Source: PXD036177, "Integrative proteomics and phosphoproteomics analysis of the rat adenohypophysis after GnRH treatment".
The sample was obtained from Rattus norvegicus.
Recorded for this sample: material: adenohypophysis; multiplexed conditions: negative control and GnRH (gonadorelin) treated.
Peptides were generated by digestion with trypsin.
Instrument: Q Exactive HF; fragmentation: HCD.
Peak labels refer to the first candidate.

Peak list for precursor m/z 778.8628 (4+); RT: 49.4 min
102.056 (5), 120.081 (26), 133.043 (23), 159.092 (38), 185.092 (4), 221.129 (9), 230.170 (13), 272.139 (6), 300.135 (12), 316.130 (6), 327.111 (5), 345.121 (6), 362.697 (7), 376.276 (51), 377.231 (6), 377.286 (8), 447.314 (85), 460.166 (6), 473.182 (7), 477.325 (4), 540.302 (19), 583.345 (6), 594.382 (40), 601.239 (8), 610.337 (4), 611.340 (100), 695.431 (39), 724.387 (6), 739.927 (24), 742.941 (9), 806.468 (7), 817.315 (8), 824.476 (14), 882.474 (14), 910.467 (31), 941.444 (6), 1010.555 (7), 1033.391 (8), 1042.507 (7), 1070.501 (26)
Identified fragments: y1 = 376.276, y2 = 447.314, y3 = 594.382, y4 = 695.431, y5 = 824.476, y6 = 1010.555, b2 = 540.302, b3 = 611.340, b4 = 724.387, b5 = 910.467, b6 = 1070.501, y5-H2O = 806.468, a3 = 583.345, a5 = 882.474, a6 = 1042.507, int. AP[Oxidation] = 185.092, int. P[Oxidation]W-CO = 272.139, int. P[Oxidation]W = 300.135, int. EW = 316.130, int. C[Carbamidomethyl]PS-H2O = 327.111, int. C[Carbamidomethyl]PS = 345.121, int. P[Oxidation]WC[Carbamidomethyl] = 460.166, int. PSC[Carbamidomethyl]Q = 473.182, int. PSC[Carbamidomethyl]QQ = 601.239, imm E = 102.056, imm F = 120.081, imm C(cam) = 133.043, imm W = 159.092, intact tag = 230.170
Matches: {"[TMT6plex]-FYAP[Oxidation]WC[Carbamidomethyl]PSC[Carbamidomethyl]QQTDSEWETFAK[TMT6plex]": "85%", "none of these": "15%"}
Modified residues: a TMT 6/10/11-plex tag on the N-terminus, oxidation on P4, carbamidomethylation on C6, carbamidomethylation on C9 and a TMT 6/10/11-plex tag on K21 | Calculated mass: 3111.4148 Da | Error: +2.3 ppm | Bonds covered: 11 of 20 | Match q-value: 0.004 | Residues the ladder does not order: F1-Y2, P7-E15